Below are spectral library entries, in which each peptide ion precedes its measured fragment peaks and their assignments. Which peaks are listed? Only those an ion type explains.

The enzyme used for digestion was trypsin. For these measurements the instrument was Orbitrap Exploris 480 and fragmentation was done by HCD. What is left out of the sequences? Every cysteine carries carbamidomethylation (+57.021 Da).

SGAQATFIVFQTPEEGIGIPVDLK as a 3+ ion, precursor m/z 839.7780
101.071 10 Imm-Q
120.081 31 Imm-F
147.113 7 y1
199.108 9 internal-TP
200.103 8 internal-AQ
216.097 8 b3
227.102 15 internal-PE
260.197 14 y2
276.134 18 internal-FQ
312.155 10 internal-PVD
344.157 9 b4
356.144 14 internal-PEE
375.224 11 y3
377.181 8 internal-FQT
413.166 9 internal-PEEG
415.194 10 b5
425.239 7 internal-IPVD
516.241 7 b6
571.344 100 y5
633.850 19 y12++
645.298 15 b7-H2O
663.307 11 b7
684.434 7 y6
741.452 47 y7
758.380 12 b8-H2O
776.393 24 b8
854.541 7 y8
857.448 10 b9-H2O
875.462 25 b9
911.557 25 y9
1022.533 7 b10
1040.598 14 y10
1169.642 6 y11
1251.641 10 b12
1266.693 53 y12
1367.742 9 y13
Probability: 99%

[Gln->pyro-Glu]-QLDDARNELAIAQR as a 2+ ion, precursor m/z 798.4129
175.119 33 y1
286.149 8 y2-NH3
357.185 8 y3-NH3
374.212 11 y3
558.331 8 y5
571.325 100 y10++
628.837 31 y11++
671.421 16 y6
789.396 12 precursor-H2O++
789.886 12 precursor-NH3++
925.401 10 b8
1109.520 10 b10
1222.594 16 b11
1421.686 12 b13
Probability: 99%

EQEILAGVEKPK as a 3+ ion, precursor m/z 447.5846
102.055 40 a1
129.102 70 y1-H2O
147.112 35 y1
240.097 67 b2-H2O
244.165 33 y2
364.718 21 y7++
369.139 42 b3-H2O
387.151 18 b3
421.260 18 y8++
501.304 45 y4
657.392 100 y6
728.430 81 y7
841.510 23 y8
Probability: 99%

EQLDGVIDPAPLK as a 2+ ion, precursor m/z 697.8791
102.055 16 a1
129.102 18 y1-H2O
147.113 14 y1
213.087 22 internal-DP
240.098 64 b2-H2O
258.108 58 b2
286.140 15 internal-LDG
353.181 20 b3-H2O
357.251 37 y3
525.232 18 b5-H2O
525.337 100 y5
640.368 40 y6
753.452 73 y7
852.528 17 y8
909.541 49 y9
1024.567 65 y10
1137.649 57 y11
Probability: 99%

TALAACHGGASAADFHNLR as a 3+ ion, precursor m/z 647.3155
110.071 45 Imm-H
120.081 16 Imm-F
145.097 100 a2
173.092 95 b2
175.119 53 y1
216.098 20 internal-GAS
286.175 36 b3
343.689 19 y5++
539.304 24 y4
686.362 34 y5
756.845 25 y14++
792.359 18 y15++
801.402 35 y6
827.874 67 y16++
872.431 29 y7
884.426 49 y17++
919.945 16 y18++
1215.584 22 y12
Probability: 90%